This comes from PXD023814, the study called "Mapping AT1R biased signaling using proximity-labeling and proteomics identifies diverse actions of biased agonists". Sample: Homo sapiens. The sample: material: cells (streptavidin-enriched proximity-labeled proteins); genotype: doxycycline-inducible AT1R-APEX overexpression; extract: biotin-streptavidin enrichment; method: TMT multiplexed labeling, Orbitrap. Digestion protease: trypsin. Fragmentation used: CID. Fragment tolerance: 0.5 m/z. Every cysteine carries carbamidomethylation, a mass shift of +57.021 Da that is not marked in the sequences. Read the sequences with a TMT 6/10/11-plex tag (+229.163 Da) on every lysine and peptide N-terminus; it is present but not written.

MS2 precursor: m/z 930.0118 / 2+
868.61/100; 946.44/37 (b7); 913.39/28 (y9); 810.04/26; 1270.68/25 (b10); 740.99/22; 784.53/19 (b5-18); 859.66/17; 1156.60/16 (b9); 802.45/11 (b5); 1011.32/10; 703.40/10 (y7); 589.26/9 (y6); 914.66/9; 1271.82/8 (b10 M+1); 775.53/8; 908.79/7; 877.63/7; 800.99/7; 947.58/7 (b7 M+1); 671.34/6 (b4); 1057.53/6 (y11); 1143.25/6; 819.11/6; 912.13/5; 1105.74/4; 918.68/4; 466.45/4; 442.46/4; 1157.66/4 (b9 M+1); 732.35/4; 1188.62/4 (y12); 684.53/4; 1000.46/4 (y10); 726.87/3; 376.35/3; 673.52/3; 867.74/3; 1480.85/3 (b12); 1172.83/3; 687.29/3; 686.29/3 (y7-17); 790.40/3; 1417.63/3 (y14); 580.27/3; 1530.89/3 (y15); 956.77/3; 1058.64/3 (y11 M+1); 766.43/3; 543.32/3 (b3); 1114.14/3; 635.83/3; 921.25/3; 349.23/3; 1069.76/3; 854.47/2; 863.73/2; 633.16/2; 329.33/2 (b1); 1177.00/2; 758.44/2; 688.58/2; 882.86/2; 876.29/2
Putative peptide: VLTQMGSPLNPISSVS [firm]
Mods: only the fixed ones
Monoisotopic mass: 1858.0073 Da
Precursor mass error: +0.9 ppm
Cleavages seen: 10 of 15
Protein match: Mothers against decapentaplegic homolog 5 (SMAD5, Q99717)
Taxon: Homo sapiens
Neutral mass: 1858.009 Da
Order not fixed by the main ion series: P8-L9, P11-I12, S13-S16